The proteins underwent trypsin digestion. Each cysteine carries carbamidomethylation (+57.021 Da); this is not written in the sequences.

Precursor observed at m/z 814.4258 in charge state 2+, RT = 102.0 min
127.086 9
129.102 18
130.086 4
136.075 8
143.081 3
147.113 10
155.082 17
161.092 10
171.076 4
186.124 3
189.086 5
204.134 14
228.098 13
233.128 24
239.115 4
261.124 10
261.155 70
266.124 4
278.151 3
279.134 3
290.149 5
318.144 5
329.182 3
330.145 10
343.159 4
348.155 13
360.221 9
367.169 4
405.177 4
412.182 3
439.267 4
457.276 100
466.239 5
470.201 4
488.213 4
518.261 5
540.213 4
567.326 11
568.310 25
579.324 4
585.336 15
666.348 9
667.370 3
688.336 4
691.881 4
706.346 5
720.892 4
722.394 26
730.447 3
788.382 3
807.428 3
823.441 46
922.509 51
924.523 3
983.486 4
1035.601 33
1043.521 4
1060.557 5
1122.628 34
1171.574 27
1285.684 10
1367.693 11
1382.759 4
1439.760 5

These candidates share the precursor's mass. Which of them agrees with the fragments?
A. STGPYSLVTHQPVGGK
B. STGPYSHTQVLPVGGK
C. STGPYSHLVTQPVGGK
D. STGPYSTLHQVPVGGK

A, peptide STGPYSLVTHQPVGGK. How many b and y ions match? 21 for A, 15 for B, 17 for C and 15 for D.

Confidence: 0.99
Annotation:
* 147.113 = y1
* 204.134 = y2
* 261.155 = y3
* 360.221 = y4
* 457.276 = y5
* 585.336 = y6
* 722.394 = y7
* 823.441 = y8
* 922.509 = y9
* 1035.601 = y10
* 1122.628 = y11
* 1285.684 = y12
* 1382.759 = y13
* 691.881 = y13(2+)
* 1439.760 = y14
* 189.086 = b2
* 343.159 = b4
* 706.346 = b7
* 1043.521 = b10
* 1171.574 = b11
* 1367.693 = b13
* 129.102 = y1-H2O
* 130.086 = y1-NH3
* 186.124 = y2-H2O
* 568.310 = y6-NH3
* 171.076 = b2-H2O
* 228.098 = b3-H2O
* 488.213 = b5-H2O
* 688.336 = b7-H2O
* 161.092 = a2
* 127.086 = int. GP-CO
* 155.082 = int. GP
* 233.128 = int. PY-CO
* 239.115 = int. TH
* 261.124 = int. PY
* 266.124 = int. HQ
* 318.144 = int. GPY
* 330.145 = int. PYS-H2O
* 348.155 = int. PYS
* 405.177 = int. GPYS
* 466.239 = int. VTHQ
* 136.075 = immonium Y